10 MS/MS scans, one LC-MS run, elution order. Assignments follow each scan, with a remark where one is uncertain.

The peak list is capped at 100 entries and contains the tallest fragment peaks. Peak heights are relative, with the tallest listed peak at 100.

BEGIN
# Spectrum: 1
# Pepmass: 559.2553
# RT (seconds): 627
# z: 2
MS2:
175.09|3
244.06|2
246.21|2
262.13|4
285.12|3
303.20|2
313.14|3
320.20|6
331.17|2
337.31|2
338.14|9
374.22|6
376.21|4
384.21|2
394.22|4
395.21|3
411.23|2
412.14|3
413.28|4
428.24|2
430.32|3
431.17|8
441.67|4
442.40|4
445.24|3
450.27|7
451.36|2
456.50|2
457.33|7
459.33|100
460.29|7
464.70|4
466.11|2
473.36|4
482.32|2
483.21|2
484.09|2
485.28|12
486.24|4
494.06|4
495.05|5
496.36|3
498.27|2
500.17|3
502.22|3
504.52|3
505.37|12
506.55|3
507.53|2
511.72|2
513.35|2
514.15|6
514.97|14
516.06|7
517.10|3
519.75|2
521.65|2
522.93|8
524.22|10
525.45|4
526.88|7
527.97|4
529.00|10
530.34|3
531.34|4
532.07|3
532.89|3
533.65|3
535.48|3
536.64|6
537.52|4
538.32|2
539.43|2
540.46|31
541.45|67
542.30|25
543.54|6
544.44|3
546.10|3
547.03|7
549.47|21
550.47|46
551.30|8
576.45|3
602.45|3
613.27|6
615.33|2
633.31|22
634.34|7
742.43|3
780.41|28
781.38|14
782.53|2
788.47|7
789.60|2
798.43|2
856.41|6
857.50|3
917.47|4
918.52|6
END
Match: AQ(deam)HFQENSR
Confidence: secure
Elemental formula: C46H68N16O17
Interpreted peaks:
  175.09 y(1)
  262.13 y(2)
  320.20 b(3)-H2O
  338.14 b(3)
  376.21 y(3)
  459.33 y(7)^2
  485.28 b(4)
  486.24 b(4)+i
  505.37 y(4)
  506.55 y(4)+i
  514.97 y(8)-H2O^2
  524.22 y(8)^2
  550.47 prec-H2O^2
  613.27 b(5)
  615.33 y(5)-H2O
  633.31 y(5)
  634.34 y(5)+i
  742.43 b(6)
  780.41 y(6)
  781.38 y(6)+i
  856.41 b(7)
  857.50 b(7)+i
  917.47 y(7)

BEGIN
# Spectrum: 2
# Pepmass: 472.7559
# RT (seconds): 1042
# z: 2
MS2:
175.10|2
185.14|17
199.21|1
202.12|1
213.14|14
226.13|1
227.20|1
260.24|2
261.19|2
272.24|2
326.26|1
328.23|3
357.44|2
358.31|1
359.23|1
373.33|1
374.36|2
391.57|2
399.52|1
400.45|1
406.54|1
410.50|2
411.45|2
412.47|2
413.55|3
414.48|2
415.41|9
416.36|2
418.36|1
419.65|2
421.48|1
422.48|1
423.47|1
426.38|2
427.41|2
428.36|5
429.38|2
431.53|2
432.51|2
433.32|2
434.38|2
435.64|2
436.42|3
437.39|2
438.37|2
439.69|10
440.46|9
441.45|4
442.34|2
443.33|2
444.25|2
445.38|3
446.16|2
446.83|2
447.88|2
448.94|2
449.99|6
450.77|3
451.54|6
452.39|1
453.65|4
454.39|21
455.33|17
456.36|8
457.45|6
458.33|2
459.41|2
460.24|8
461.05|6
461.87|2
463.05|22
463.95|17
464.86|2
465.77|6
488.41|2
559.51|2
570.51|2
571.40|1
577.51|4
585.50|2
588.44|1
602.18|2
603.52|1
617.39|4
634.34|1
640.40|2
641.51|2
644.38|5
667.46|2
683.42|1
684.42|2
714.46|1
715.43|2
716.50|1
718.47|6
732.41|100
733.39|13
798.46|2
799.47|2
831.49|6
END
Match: LVDQ(deam)NLNK
Confidence: probable
Other candidates: LVDQN(deam)LNK (outside chance)
Elemental formula: C40H69N11O15
Interpreted peaks (first sequence):
  185.14 a(2)
  213.14 b(2)
  261.19 y(2)
  328.23 b(3)
  488.41 y(4)
  617.39 y(5)
  684.42 b(6)
  715.43 y(6)-NH3
  716.50 y(6)-NH3+i
  732.41 y(6)
  733.39 y(6)+i
  798.46 b(7)
  831.49 y(7)

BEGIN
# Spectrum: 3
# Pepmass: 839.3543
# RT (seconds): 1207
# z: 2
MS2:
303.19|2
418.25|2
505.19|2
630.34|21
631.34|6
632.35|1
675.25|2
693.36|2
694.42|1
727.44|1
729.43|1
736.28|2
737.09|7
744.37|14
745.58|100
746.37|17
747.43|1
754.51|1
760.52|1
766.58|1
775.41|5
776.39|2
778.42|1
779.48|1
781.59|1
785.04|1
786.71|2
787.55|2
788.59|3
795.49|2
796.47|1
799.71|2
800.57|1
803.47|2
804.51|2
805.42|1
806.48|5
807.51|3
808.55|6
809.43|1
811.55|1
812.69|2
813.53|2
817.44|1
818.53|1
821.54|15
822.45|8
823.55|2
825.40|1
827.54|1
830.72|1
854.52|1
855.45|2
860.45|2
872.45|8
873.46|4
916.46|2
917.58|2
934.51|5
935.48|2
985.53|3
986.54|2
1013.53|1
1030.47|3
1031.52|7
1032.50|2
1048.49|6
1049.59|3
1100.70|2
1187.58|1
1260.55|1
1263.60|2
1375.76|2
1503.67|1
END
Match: TSPEM(diox)DIQNPDDGAR
Confidence: probable
Elemental formula: C65H104N20O30S
Interpreted peaks:
  303.19 y(3)
  418.25 y(4)
  630.34 y(6)
  631.34 y(6)+i
  744.37 y(7)
  745.58 y(13)^2
  806.48 b(7)
  872.45 y(8)
  873.46 y(8)+i
  916.46 b(8)-H2O
  934.51 b(8)
  935.48 b(8)+i
  985.53 y(9)
  986.54 y(9)+i
  1030.47 b(9)-H2O
  1031.52 b(9)-NH3
  1032.50 b(9)-NH3+i
  1048.49 b(9)
  1049.59 b(9)+i
  1100.70 y(10)

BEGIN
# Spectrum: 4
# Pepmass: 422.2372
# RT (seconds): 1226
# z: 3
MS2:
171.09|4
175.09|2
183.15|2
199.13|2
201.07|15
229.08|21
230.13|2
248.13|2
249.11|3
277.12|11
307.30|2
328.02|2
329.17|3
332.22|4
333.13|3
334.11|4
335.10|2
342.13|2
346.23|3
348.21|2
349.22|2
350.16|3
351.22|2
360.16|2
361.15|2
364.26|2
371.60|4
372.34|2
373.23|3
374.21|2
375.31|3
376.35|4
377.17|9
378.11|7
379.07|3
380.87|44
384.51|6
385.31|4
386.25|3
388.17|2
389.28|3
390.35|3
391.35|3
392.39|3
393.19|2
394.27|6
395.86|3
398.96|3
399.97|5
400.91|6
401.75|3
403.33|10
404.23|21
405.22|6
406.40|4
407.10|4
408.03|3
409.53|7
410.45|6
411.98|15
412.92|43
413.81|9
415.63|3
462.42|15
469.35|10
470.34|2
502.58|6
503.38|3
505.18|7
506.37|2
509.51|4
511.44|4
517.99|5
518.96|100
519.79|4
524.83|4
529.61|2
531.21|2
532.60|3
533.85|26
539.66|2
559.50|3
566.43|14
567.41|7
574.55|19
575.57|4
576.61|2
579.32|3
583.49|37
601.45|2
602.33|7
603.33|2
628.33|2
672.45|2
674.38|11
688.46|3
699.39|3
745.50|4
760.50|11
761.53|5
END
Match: VEIM(diox)PPPPKPK
Confidence: probable
Elemental formula: C58H97N13O16S
Interpreted peaks:
  201.07 a(2)
  229.08 b(2)
  342.13 b(3)
  372.34 y(3)
  380.87 y(7)^2
  462.42 y(8)^2
  469.35 y(4)
  470.34 y(4)+i
  505.18 b(4)
  506.37 b(4)+i
  518.96 y(9)^2
  566.43 y(5)
  567.41 y(5)+i
  574.55 y(10)-H2O^2
  583.49 y(10)^2
  602.33 b(5)
  603.33 b(5)+i
  699.39 b(6)
  760.50 y(7)
  761.53 y(7)+i

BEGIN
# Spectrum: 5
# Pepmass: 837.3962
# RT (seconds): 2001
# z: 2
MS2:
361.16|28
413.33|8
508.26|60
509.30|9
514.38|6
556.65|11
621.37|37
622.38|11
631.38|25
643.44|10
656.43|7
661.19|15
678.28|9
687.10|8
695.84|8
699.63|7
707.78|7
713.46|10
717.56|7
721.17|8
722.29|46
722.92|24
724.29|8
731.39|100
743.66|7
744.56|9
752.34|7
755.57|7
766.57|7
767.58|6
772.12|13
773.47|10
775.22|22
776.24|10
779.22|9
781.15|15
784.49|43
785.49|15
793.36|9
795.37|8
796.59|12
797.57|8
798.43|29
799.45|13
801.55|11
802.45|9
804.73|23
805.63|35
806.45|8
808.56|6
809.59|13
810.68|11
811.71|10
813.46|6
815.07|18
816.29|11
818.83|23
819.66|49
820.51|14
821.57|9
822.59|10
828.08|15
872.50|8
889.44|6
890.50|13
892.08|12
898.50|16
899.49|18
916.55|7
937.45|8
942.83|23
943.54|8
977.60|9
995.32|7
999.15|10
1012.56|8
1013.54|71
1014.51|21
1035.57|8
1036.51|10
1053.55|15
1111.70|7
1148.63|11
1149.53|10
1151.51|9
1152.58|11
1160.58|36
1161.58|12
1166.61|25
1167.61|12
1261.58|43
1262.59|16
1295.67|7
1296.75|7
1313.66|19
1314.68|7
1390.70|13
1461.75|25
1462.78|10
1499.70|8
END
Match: IVAETM(ox)NN(deam)YLFGER
Confidence: uncertain
Other candidates: IVAETM(ox)N(deam)NYLFGER (uncertain)
Interpreted peaks (first sequence):
  361.16 y(3)
  413.33 b(4)
  508.26 y(4)
  509.30 y(4)+i
  514.38 b(5)
  621.37 y(5)
  622.38 y(5)+i
  631.38 y(10)^2
  643.44 b(6)-H2O
  695.84 y(11)^2
  731.39 y(12)^2
  766.57 y(6)-H2O
  781.15 y(13)^2
  784.49 y(6)
  785.49 y(6)+i
  872.50 b(8)-H2O
  890.50 b(8)
  899.49 y(7)
  1013.54 y(8)
  1014.51 y(8)+i
  1035.57 b(9)-H2O
  1036.51 b(9)-NH3
  1053.55 b(9)
  1148.63 b(10)-H2O
  1160.58 y(9)
  1161.58 y(9)+i
  1166.61 b(10)
  1167.61 b(10)+i
  1261.58 y(10)
  1262.59 y(10)+i
  1295.67 b(11)-H2O
  1296.75 b(11)-NH3
  1313.66 b(11)
  1314.68 b(11)+i
  1390.70 y(11)
  1461.75 y(12)
  1462.78 y(12)+i
  1499.70 b(13)

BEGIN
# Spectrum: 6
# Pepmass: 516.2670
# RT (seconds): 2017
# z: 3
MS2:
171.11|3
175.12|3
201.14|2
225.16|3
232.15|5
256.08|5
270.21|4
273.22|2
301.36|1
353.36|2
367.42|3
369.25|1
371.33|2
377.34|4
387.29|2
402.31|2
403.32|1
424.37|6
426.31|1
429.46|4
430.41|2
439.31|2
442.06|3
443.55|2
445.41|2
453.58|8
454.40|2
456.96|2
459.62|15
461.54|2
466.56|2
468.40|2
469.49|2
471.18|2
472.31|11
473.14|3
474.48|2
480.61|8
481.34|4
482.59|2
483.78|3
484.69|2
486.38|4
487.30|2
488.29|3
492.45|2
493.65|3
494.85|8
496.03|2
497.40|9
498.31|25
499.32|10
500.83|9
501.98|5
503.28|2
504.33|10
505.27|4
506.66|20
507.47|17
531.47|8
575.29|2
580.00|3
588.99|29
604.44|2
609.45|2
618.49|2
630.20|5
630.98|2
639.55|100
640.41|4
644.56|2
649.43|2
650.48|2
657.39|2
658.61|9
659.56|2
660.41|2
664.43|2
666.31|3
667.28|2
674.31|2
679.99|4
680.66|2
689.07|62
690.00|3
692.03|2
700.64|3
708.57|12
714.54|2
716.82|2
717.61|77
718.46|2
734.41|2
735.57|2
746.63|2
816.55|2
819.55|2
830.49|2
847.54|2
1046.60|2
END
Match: LGVTN(deam)TIISHYDGR
Confidence: secure
Elemental formula: C67H107N19O23
Interpreted peaks:
  171.11 b(2)
  175.12 y(1)
  232.15 y(2)
  270.21 b(3)
  424.37 y(7)^2
  459.62 y(12)^3
  480.61 y(8)^2
  486.38 b(5)
  487.30 b(5)+i
  531.47 y(9)^2
  588.99 y(10)^2
  639.55 y(11)^2
  658.61 b(12)^2
  689.07 y(12)^2
  708.57 y(13)-H2O^2
  717.61 y(13)^2
  734.41 y(6)

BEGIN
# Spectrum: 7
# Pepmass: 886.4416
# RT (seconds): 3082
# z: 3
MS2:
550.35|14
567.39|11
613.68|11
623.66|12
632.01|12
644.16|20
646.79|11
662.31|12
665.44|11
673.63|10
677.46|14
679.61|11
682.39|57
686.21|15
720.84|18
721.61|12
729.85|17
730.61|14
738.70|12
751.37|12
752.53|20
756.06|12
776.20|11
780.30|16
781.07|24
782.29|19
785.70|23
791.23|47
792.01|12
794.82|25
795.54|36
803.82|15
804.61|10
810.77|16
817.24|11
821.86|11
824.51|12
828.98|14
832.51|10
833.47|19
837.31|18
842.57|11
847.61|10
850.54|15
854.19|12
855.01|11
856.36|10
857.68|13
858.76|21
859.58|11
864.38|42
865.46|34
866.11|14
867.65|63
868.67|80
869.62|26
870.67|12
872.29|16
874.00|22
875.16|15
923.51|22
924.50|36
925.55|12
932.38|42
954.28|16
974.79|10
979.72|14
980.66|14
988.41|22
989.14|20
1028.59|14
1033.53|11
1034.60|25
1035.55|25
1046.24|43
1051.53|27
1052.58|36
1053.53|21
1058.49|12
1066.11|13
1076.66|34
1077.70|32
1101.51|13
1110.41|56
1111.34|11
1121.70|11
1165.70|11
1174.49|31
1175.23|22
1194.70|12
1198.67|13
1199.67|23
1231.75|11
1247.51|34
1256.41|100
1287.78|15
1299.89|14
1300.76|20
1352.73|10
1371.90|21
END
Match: IHVQGTDLPDPIATFQQ(deam)LDQEYK
Confidence: favoured
Other candidates: IHVQGTDLPDPIATFQ(deam)QLDQEYK (outside chance)
Interpreted peaks (first sequence):
  550.35 y(4)-NH3
  567.39 y(4)
  644.16 b(12)^2
  679.61 b(13)^2
  682.39 y(5)
  751.37 b(7)
  791.23 y(13)^2
  795.54 y(6)
  867.65 b(16)^2
  924.50 y(7)
  925.55 y(7)+i
  932.38 b(17)^2
  954.28 y(16)^2
  1034.60 y(8)-H2O
  1035.55 y(8)-NH3
  1046.24 b(19)^2
  1052.58 y(8)
  1053.53 y(8)+i
  1076.66 b(10)
  1110.41 b(20)^2
  1174.49 b(21)^2
  1199.67 y(9)
  1256.41 b(22)^2
  1300.76 y(10)

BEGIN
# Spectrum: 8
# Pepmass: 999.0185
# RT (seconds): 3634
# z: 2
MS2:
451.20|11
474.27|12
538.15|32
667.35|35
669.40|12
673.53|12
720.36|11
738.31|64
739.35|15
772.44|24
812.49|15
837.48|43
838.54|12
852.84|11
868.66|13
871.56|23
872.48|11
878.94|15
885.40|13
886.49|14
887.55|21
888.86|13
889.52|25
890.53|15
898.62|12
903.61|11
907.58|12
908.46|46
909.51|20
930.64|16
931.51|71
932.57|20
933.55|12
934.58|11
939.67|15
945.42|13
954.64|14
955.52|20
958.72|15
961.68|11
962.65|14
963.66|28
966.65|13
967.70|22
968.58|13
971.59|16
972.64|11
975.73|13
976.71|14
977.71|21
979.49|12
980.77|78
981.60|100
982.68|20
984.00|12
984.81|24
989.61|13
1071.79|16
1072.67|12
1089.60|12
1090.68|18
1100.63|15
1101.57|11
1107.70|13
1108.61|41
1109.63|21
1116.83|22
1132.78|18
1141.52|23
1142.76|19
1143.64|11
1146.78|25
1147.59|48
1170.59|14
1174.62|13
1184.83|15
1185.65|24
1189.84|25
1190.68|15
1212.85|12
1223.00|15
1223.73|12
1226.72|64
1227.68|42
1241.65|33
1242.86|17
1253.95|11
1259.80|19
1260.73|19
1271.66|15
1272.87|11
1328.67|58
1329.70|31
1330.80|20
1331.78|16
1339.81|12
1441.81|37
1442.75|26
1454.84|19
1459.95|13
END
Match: LLETVLGYISAVAQ(deam)SM(ox)ER
Confidence: secure
Elemental formula: C87H145N21O30S
Interpreted peaks:
  451.20 y(3)
  538.15 y(4)
  667.35 y(5)
  669.40 b(6)
  720.36 y(6)-H2O
  738.31 y(6)
  739.35 y(6)+i
  837.48 y(7)
  838.54 y(7)+i
  871.56 b(8)-H2O
  872.48 b(8)-H2O+i
  889.52 b(8)
  890.53 b(8)+i
  908.46 y(8)
  909.51 y(8)+i
  1089.60 b(10)
  1108.61 y(10)
  1109.63 y(10)+i
  1259.80 b(12)
  1271.66 y(11)
  1328.67 y(12)
  1329.70 y(12)+i
  1441.81 y(13)
  1442.75 y(13)+i
  1459.95 b(14)

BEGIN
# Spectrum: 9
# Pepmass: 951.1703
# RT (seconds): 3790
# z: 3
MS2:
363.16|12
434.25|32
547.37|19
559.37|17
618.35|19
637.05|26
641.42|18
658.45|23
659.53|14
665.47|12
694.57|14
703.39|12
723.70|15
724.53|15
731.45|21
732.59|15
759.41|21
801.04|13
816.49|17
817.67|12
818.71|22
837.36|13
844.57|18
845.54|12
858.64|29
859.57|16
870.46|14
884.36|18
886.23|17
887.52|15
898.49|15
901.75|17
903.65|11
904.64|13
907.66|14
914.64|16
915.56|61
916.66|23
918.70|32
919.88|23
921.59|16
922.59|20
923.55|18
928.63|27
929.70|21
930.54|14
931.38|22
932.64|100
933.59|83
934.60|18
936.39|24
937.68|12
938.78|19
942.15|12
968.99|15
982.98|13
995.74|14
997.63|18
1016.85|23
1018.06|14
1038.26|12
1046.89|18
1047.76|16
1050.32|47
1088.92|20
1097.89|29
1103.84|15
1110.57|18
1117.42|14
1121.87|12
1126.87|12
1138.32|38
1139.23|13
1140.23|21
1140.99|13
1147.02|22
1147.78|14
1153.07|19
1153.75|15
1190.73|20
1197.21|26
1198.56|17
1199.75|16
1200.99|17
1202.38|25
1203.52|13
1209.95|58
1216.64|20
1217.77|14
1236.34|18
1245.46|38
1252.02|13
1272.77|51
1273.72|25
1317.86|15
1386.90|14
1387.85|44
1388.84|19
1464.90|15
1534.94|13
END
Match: AIM(ox)NLVTGVTSLTFN(deam)PTTEILAIASEK
Confidence: probable
Elemental formula: C126H211N29O43S
Interpreted peaks:
  363.16 y(3)
  434.25 y(4)
  547.37 y(5)
  559.37 b(5)
  618.35 y(6)
  637.05 y(12)^2
  641.42 b(6)-NH3
  658.45 b(6)
  694.57 y(13)^2
  731.45 y(7)
  816.49 b(8)
  817.67 b(8)+i
  818.71 y(15)^2
  844.57 y(8)
  845.54 y(8)+i
  887.52 a(9)
  898.49 b(9)-NH3
  915.56 b(9)
  916.66 b(9)+i
  918.70 y(17)^2
  968.99 y(18)^2
  1097.89 y(21)^2
  1138.32 y(22)-H2O^2
  1153.07 b(22)^2
  1209.95 b(23)^2
  1216.64 b(12)
  1217.77 b(12)+i
  1245.46 b(24)^2
  1272.77 y(12)
  1273.72 y(12)+i
  1317.86 b(13)
  1387.85 y(13)
  1388.84 y(13)+i
  1464.90 b(14)
  1534.94 y(14)

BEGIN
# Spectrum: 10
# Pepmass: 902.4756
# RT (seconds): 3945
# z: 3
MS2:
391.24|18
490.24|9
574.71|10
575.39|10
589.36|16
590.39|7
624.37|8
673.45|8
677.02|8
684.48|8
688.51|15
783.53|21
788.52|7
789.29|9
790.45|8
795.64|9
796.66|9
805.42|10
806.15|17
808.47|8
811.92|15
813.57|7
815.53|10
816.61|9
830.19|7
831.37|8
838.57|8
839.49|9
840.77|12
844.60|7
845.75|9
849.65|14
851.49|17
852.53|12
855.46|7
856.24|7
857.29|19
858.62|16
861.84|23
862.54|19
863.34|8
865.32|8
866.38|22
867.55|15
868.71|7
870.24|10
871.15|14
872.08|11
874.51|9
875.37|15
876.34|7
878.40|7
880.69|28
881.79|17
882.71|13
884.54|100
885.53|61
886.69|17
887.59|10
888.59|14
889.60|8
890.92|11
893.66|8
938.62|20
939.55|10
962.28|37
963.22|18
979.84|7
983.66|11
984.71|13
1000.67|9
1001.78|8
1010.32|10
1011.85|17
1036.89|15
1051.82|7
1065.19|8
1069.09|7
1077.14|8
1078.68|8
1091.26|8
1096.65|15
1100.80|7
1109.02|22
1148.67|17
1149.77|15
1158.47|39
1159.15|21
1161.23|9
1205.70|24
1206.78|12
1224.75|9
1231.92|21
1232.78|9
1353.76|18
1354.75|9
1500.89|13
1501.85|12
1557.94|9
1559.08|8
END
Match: GVVEADLVEALQEFGPISYVVVM(ox)PK
Confidence: secure
Elemental formula: C124H197N27O38S
Interpreted peaks:
  391.24 y(3)
  490.24 y(4)
  589.36 y(5)
  590.39 y(5)+i
  677.02 y(12)^2
  684.48 b(7)
  688.51 y(6)
  783.53 b(8)
  805.42 y(14)^2
  851.49 y(7)
  852.53 y(7)+i
  884.54 b(17)^2
  938.62 y(8)
  939.55 y(8)+i
  962.28 y(17)^2
  983.66 b(10)
  1000.67 b(19)-H2O^2
  1011.85 y(18)^2
  1078.68 b(11)-H2O
  1096.65 b(11)
  1148.67 y(10)
  1149.77 y(10)+i
  1158.47 b(22)^2
  1161.23 y(21)^2
  1205.70 y(11)
  1206.78 y(11)+i
  1224.75 b(12)
  1231.92 b(23)^2
  1353.76 b(13)
  1354.75 b(13)+i
  1500.89 b(14)
  1501.85 b(14)+i

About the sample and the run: This one is from Homo sapiens. The sample: strain: HEK293T; material: cells; treatment: bait: MALAT1-targeting guide RNA; method: CARPID proximity labelling, LC-MS/MS. Protein digestion was performed with trypsin. Low-resolution MS/MS; allow 0.5 m/z on fragment masses.